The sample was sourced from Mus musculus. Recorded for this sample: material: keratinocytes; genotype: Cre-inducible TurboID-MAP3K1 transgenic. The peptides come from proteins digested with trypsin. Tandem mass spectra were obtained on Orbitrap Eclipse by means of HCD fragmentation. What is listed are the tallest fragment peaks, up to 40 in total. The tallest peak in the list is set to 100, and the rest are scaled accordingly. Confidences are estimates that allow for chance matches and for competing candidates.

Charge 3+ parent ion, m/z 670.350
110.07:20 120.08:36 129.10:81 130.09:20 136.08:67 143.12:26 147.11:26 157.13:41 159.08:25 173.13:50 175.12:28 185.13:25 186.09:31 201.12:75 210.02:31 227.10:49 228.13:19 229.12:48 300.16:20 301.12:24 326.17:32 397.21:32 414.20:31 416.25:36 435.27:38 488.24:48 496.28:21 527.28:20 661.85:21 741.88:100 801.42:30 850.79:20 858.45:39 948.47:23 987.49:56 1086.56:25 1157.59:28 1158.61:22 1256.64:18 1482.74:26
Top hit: LDANIPEVAVEGPE[+57.0215]GKWK
Estimated probability: 0.50
Alternatives: LDANIPEVAVEGPEGK[+57.0215]WK (0.20)
Same sequence; the site is what is uncertain.
Fragment assignments (best match):
110.07 20 unassigned
120.08 36 unassigned
129.10 81 y1-H2O
130.09 20 y1-NH3
136.08 67 unassigned
143.12 26 unassigned
147.11 26 y1
157.13 41 unassigned
159.08 25 unassigned
173.13 50 unassigned
175.12 28 unassigned
185.13 25 unassigned
186.09 31 internal AN
201.12 75 a2
210.02 31 unassigned
227.10 49 internal PE
228.13 19 internal NI
229.12 48 b2
300.16 20 b3
301.12 24 internal DAN
326.17 32 internal PEV
397.21 32 internal PEVA
414.20 31 b4
416.25 36 unassigned
435.27 38 unassigned
488.24 48 unassigned
496.28 21 internal PEVAV
527.28 20 b5
661.85 21 unassigned
741.88 100 y13²⁺
801.42 30 y6
850.79 20 unassigned
858.45 39 y7
948.47 23 y17²⁺
987.49 56 y8
1086.56 25 y9
1157.59 28 y10
1158.61 22 unassigned
1256.64 18 y11
1482.74 26 y13